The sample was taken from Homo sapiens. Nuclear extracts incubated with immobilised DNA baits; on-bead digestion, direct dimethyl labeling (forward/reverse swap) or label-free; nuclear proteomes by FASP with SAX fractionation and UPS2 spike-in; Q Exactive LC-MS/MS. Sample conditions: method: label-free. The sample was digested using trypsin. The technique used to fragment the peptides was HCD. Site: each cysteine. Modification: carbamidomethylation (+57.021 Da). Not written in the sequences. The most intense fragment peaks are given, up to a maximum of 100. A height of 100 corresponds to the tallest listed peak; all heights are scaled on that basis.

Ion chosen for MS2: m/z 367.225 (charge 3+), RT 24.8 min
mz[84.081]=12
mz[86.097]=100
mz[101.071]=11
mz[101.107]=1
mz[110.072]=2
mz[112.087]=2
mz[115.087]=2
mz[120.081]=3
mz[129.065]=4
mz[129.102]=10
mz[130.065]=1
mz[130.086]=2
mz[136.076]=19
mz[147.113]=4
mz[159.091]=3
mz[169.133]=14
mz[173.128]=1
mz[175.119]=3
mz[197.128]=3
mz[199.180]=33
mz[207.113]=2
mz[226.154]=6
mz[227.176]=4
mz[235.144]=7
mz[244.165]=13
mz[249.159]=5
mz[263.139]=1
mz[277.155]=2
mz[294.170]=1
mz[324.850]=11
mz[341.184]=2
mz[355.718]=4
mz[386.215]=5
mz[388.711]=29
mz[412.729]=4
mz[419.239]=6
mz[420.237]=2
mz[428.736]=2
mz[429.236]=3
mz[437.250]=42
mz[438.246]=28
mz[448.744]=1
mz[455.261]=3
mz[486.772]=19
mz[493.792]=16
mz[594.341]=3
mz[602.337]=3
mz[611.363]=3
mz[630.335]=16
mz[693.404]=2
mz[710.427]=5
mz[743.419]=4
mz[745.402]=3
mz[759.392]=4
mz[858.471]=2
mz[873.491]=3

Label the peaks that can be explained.
147.113  y1
244.165  y2
455.261  y4
611.363  y5
710.427  y6
355.718  y6 2+
873.491  y7
437.250  y7 2+
493.792  y8 2+
227.176  b2
129.102  y1-H2O
130.086  y1-NH3
226.154  y2-H2O
341.184  y3-NH3
594.341  y5-NH3
693.404  y6-NH3
428.736  y7-NH3 2+
199.180  a2
235.144  internal-YV-CO
249.159  internal-IY-CO
263.139  internal-YV
277.155  internal-IY
419.239  internal-YVR
84.081  imm(K-NH3)
86.097  imm(L/I)
101.107  imm(K)
112.087  imm(R-NH3)
136.076  imm(Y)
429.236  y7-NH3 2+ isotope

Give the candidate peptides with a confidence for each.
LIYVRPNPK
Certainty: 0.99

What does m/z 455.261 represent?
At m/z 455.261 the ion is y4, which denotes the last 4 residues (PNPK), charge 1+.

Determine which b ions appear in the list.
b2.